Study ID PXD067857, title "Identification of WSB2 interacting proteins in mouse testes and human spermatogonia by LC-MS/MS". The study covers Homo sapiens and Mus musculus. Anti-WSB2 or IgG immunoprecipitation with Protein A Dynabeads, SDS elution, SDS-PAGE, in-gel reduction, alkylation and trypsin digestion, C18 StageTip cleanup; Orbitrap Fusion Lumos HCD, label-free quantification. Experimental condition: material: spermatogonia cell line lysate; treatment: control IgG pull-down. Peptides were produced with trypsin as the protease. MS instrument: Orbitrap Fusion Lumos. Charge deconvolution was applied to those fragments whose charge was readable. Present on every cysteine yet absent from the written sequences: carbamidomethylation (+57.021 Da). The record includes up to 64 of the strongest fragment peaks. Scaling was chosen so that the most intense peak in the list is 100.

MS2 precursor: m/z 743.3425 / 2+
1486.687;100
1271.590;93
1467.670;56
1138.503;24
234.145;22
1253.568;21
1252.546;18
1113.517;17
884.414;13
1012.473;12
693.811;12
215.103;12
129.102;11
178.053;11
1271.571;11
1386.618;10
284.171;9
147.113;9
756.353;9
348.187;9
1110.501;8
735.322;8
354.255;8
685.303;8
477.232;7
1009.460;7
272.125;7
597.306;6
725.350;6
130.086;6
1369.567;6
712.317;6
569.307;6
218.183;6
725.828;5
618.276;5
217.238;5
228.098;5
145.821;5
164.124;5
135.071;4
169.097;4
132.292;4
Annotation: none made
Best hit: not identified
Neutral mass: 1484.670 Da